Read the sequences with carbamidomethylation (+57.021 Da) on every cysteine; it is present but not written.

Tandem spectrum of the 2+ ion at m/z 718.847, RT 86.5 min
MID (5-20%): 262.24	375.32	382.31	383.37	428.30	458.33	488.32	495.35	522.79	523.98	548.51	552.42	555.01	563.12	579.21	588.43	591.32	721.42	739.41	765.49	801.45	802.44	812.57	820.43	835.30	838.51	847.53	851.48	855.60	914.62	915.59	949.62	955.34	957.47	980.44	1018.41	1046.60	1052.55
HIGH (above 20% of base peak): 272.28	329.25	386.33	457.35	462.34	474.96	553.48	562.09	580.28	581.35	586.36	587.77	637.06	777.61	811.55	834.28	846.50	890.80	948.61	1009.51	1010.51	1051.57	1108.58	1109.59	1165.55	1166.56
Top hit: NDVVYM[+15.9949]LEANPR 0.99
PTMs: oxidation on M6
Elemental formula: C61H97N17O21S
Share of listed intensity explained: 44%
Bonds covered: 7 of 11
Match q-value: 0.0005
From protein: Carbamoyl-phosphate synthase (carB, Q6MPJ5)
Position in protein: 823-834
Organism: Bdellovibrio bacteriovorus
Precursor neutral mass: 1435.679 Da
Residues the ladder does not order: N1-V3, M6-L7, P11-R12
Marked peaks: 272.28 (y2 +PR), 386.33 (y3 +N), 457.35 (y4 +A), 586.36 (y5 +E), 846.50 (y7 +M[+15.9949]L), 1009.51 (y8 +Y), 1108.58 (y9 +V), 555.01 (y9(2+)), 329.25 (b3 +NDV), 428.30 (b4 +V), 591.32 (b5 +Y), 851.48 (b7 +M[+15.9949]L), 980.44 (b8 +E), 1051.57 (b9 +A), 1165.55 (b10 +N), 721.42 (b6-NH3), 458.33 (y4+i), 847.53 (y7+i), 1010.51 (y8+i), 1052.55 (b9+i), 1109.59 (y9+i), 1166.56 (b10+i)

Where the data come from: Experimental condition: organism: Bdellovibrio bacteriovorus; material: cells; extract: sucrose gradient top fraction (soluble cytosolic proteins); method: LTQ Orbitrap Velos, CID, 120 min stepped gradient. Protease used: trypsin. Dissociation method: CID. The fragment scans are low resolution (about ±0.5 m/z).